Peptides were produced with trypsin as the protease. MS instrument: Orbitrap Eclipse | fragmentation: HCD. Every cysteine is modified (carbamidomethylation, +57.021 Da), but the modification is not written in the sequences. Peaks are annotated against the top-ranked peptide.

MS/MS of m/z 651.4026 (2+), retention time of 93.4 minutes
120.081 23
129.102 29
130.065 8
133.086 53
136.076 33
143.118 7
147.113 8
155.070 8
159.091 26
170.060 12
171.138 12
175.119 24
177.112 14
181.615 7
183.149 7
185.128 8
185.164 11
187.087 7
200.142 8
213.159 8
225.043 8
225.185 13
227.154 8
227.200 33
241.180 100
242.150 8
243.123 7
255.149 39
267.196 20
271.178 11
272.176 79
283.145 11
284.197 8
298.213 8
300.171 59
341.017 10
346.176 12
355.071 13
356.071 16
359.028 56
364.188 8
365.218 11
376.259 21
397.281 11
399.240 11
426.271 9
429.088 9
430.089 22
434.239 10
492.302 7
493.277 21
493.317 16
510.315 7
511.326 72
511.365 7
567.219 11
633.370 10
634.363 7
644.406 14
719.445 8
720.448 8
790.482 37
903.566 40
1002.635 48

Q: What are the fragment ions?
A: 147.113 y1; 365.218 y3; 493.277 y4; 719.445 y6; 790.482 y7; 903.566 y8; 1002.635 y9; 300.171 b2; 399.240 b3; 129.102 y1-H2O; 272.176 a2; 284.197 int(VIA); 298.213 int(IAL); 397.281 int(LVIA); 426.271 int(ALIQ); 120.081 imm. F; 159.091 imm. W

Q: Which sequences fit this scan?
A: WLVIALIQAFK [near certain]

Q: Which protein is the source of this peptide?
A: Peroxisomal membrane protein PEX16 (Pex16, Q9VPB9), residues 115 to 125.

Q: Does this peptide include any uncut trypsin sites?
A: It has none.